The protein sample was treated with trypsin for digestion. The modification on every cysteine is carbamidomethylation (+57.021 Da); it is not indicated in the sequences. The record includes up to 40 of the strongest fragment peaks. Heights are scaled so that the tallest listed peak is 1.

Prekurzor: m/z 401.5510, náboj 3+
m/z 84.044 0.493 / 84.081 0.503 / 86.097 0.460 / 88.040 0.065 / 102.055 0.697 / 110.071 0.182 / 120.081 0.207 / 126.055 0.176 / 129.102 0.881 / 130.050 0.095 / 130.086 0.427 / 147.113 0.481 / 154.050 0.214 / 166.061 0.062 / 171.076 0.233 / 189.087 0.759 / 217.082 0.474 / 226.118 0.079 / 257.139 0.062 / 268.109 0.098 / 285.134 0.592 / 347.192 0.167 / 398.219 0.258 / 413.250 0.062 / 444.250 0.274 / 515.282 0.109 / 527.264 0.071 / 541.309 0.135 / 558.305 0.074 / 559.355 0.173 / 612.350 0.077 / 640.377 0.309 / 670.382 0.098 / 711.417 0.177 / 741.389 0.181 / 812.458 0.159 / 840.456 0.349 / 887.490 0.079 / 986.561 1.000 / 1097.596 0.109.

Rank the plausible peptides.
SEVGLRVDAEK
Posterior probability: 99%

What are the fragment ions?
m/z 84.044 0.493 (Imm-E-H2O) / 84.081 0.503 (Imm-K-NH3) / 86.097 0.460 (Imm-L/I) / 88.040 0.065 (Imm-D) / 102.055 0.697 (Imm-E) / 110.071 0.182 (unassigned) / 120.081 0.207 (unassigned) / 126.055 0.176 (unassigned) / 129.102 0.881 (y1-H2O) / 130.050 0.095 (unassigned) / 130.086 0.427 (y1-NH3) / 147.113 0.481 (y1) / 154.050 0.214 (unassigned) / 166.061 0.062 (unassigned) / 171.076 0.233 (unassigned) / 189.087 0.759 (a2) / 217.082 0.474 (b2) / 226.118 0.079 (unassigned) / 257.139 0.062 (unassigned) / 268.109 0.098 (unassigned) / 285.134 0.592 (unassigned) / 347.192 0.167 (y3) / 398.219 0.258 (unassigned) / 413.250 0.062 (unassigned) / 444.250 0.274 (y8^2) / 515.282 0.109 (unassigned) / 527.264 0.071 (unassigned) / 541.309 0.135 (unassigned) / 558.305 0.074 (y10^2) / 559.355 0.173 (unassigned) / 612.350 0.077 (unassigned) / 640.377 0.309 (unassigned) / 670.382 0.098 (unassigned) / 711.417 0.177 (unassigned) / 741.389 0.181 (unassigned) / 812.458 0.159 (y7-H2O) / 840.456 0.349 (unassigned) / 887.490 0.079 (y8) / 986.561 1.000 (y9) / 1097.596 0.109 (y10-H2O).

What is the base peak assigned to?
The ion y9 gives the peak at m/z 986.561; it corresponds to the last 9 residues (VGLRVDAEK), charge 1+.